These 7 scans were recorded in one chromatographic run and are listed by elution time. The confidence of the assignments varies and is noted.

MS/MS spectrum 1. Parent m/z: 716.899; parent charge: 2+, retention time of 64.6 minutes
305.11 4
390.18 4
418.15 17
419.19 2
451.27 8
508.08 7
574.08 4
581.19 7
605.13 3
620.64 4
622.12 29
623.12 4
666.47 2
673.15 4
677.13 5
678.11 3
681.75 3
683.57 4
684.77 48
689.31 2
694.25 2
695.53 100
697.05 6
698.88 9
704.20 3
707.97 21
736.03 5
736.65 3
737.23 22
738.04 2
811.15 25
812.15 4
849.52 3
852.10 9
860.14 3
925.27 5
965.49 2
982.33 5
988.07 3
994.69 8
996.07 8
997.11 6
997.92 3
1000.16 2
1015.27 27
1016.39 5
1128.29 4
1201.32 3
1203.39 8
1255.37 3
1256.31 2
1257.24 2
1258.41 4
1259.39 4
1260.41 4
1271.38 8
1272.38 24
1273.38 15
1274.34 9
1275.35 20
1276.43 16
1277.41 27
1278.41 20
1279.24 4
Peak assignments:
y1 +K(tmtpro)	451.27
y3 +NG	622.12
y4 +D	737.23
y5 +D	852.10
y6 +Y	1015.27
b1 +(tmtpro)-L	418.15
b2 +Y	581.19
b4 +DD	811.15
b5 +N	925.27
b6 +G	982.33
y3-17	605.13
a1	390.18
precursor-18^2+	707.97
b1 isotope	419.19
y3 isotope	623.12
y4 isotope	738.04
b4 isotope	812.15
y6 isotope	1016.39
ID: (tmtpro)-LYDDNGK(tmtpro)
Reliability: 0.99
Calculated monoisotopic mass: 1431.7855 Da
Cleavages seen: 6 of 6
Species: Bacillus phage
Measured neutral mass: 1431.783 Da
Residues whose order the peaks leave open: none

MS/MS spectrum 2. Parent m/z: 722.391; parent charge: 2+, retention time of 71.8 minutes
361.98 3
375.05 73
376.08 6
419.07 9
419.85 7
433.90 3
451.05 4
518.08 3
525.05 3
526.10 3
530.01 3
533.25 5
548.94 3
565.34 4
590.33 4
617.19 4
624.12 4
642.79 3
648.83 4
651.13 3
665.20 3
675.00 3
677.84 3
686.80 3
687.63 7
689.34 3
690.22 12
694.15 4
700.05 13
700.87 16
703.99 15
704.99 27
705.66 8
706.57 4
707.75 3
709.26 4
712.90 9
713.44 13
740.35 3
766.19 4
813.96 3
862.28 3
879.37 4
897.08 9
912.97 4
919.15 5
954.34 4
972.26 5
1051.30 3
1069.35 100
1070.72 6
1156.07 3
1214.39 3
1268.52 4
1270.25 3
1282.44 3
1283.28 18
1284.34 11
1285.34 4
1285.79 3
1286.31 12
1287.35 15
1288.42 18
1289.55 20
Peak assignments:
y3 +SLR	375.05
y8	862.28
y9 +G	919.15
b1 +(tmtpro)-G	361.98
b2 +Y	525.05
b6	897.08
b7 +G	954.34
b8 +N(deam)	1069.35
y5-17	530.01
b4-18	665.20
b5-18	766.19
b6-18	879.37
b8-18	1051.30
precursor-18^2+	713.44
y3 isotope	376.08
ID: (tmtpro)-GYGTTLGN(deam)SLR
Reliability: 0.90
Calculated monoisotopic mass: 1442.7690 Da
Cleavages seen: 6 of 10
Measured neutral mass: 1442.767 Da
Residues whose order the peaks leave open: T4-L6, S9-R11

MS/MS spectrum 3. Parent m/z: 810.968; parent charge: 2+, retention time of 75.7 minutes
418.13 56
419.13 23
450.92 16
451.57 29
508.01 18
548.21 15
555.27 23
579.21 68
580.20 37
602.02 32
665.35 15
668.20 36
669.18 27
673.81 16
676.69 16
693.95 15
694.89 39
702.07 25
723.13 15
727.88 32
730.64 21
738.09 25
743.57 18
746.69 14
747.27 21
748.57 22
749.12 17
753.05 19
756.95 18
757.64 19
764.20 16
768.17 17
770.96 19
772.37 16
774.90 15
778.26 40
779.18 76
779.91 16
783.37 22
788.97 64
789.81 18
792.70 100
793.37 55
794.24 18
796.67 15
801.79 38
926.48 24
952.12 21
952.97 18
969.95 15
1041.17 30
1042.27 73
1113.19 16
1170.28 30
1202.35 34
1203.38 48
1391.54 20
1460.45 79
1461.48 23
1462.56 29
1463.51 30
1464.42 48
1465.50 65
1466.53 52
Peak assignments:
y2 +GK(tmtpro)	508.01
y3 +A	579.21
y6 +EED	952.12
y8 +HL	1202.35
y8^2+	602.02
b1 +(tmtpro)-L	418.13
b2 +H	555.27
b3 +L	668.20
b5 +EE	926.48
b6 +D	1041.17
ID: (tmtpro)-LHLEEDAGK(tmtpro) picked at isotope +1
Reliability: 0.98
Calculated monoisotopic mass: 1618.9176 Da
Cleavages seen: 6 of 8
Measured neutral mass: 1619.921 Da (M+1 peak)
Residues whose order the peaks leave open: G8-K9

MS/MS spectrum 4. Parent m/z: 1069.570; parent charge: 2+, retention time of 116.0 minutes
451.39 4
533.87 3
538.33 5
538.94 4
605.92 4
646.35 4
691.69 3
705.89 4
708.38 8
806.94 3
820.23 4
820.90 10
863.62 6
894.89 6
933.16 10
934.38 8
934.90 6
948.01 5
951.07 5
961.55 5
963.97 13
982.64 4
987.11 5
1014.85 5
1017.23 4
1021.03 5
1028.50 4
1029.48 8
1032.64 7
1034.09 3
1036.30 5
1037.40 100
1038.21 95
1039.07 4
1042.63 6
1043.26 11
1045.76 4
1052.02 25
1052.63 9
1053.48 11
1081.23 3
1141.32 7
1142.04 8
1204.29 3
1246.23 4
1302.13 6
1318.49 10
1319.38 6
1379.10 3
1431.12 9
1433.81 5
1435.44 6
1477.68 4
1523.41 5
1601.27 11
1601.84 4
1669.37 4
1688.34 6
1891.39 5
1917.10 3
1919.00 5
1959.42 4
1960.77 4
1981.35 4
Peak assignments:
y1 +K(tmtpro)	451.39
y2 +S	538.33
y4 +GI	708.38
y4-17	691.69
a7	1052.63
ID: (tmtpro)-TAEVDIM(ox)YGEGISK(tmtpro) picked at isotope +1
Reliability: 0.75
Measured neutral mass: 2137.125 Da (M+1 peak)

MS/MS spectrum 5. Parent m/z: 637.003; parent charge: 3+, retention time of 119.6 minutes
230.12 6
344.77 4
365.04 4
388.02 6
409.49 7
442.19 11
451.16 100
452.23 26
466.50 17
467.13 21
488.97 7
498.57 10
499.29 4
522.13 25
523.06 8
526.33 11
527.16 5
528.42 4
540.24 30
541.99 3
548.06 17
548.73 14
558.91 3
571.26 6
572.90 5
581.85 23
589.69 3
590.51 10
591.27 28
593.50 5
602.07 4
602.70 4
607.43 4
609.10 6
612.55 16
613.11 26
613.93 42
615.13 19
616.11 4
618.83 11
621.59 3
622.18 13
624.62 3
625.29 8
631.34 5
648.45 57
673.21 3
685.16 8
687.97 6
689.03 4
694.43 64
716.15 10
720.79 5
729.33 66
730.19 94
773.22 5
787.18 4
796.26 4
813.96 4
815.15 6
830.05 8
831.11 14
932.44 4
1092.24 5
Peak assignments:
y1 +K(tmtpro)	451.16
y3 +DY	729.33
b1 +(tmtpro)-H	442.19
b3^2+ +FV	344.77
b5 +ED	932.44
b5^2+	467.13
b6^2+ +F	540.24
b7^2+ +T	591.27
b8^2+ +D	648.45
b9^2+ +Y	730.19
b2-18	571.26
b7-18^2+	581.85
y1 isotope	452.23
ID: (tmtpro)-HFVEDFTDYK(tmtpro)
Reliability: 0.99
Calculated monoisotopic mass: 1907.9915 Da
Cleavages seen: 7 of 9
Measured neutral mass: 1907.987 Da
Residues whose order the peaks leave open: F2-V3, E4-D5

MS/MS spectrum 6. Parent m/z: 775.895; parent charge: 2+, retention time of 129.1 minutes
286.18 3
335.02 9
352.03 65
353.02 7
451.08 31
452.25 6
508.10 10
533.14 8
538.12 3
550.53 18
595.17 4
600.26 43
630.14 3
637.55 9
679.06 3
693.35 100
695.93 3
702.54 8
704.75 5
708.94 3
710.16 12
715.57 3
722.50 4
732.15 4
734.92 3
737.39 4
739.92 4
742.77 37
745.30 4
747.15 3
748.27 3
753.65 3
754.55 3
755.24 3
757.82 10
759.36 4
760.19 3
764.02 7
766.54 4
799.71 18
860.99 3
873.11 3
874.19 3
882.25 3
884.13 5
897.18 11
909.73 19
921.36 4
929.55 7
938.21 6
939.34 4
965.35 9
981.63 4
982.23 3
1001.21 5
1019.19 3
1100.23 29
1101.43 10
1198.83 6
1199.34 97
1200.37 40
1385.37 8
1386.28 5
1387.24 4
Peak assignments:
y2 +WM(ox)	352.03
y3 +V	451.08
y7	921.36
b2 +(tmtpro)-DL	533.14
b3 +P	630.14
b5 +NE	873.11
b7 +QV	1100.23
b8 +V	1199.34
b9 +W	1385.37
y2-17	335.02
y2 isotope	353.02
y3 isotope	452.25
b7 isotope	1101.43
b8 isotope	1200.37
b9 isotope	1386.28
ID: (tmtpro)-DLPNEQVVWM(ox)
Reliability: 0.99
Calculated monoisotopic mass: 1549.7771 Da
Cleavages seen: 6 of 9
Measured neutral mass: 1549.775 Da
Residues whose order the peaks leave open: D1-L2, N4-E5, Q6-V7

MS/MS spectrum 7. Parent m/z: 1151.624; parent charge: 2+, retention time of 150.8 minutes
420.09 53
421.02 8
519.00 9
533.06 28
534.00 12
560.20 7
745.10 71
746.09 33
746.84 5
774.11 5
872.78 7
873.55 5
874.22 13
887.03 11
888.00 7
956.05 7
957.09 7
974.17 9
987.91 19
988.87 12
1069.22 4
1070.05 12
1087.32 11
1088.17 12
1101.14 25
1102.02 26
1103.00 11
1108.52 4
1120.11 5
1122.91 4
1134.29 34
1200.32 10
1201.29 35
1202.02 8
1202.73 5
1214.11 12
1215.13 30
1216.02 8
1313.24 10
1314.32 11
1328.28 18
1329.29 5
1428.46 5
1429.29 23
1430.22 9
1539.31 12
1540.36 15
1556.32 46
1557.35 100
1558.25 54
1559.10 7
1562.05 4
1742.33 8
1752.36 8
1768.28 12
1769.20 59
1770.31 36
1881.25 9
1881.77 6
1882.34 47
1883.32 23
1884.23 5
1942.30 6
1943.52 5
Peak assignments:
y5	560.20
y17	1769.20
y18 +L	1882.34
b1 +(tmtpro)-D	420.09
b16	1942.30
b1 isotope	421.02
y17 isotope	1770.31
y18 isotope	1883.32
ID: (tmtpro)-DLPDGATIILTNNVAEQGR picked at isotope +1
Reliability: 0.99
Calculated monoisotopic mass: 2300.2297 Da
Cleavages seen: 4 of 18
Measured neutral mass: 2301.233 Da (M+1 peak)
Residues whose order the peaks leave open: P3-V14, A15-E16, Q17-R19

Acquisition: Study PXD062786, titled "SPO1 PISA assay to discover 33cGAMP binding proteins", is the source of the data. Sample organism: Bacillus phage SPO1. The study asks which proteins in Bacillus phage SPO1-infected cell lysate bind the bacterial immune signal 3′3′-cGAMP, as part of discovering the anti-CBASS protein Acb4. Lysates were incubated with buffer, 3′3′-cGAMP or 3′3′-cGG, heated across a temperature gradient, and the soluble proteins were compared by TMT-multiplexed proteome integral solubility alteration (PISA) proteomics. Recorded for this sample: material: phage-infected cell lysate; extract: soluble protein after heat treatment (PISA); multiplexed conditions: buffer control, 3′3′-cGAMP 200 µM, 3′3′-cGG 200 µM; heat gradient 48–58 °C. The peptides result from digestion with trypsin. Fragment spectra were generated by CID and measured on Orbitrap Eclipse. Fragment masses are of low resolution, good to about 0.5 m/z.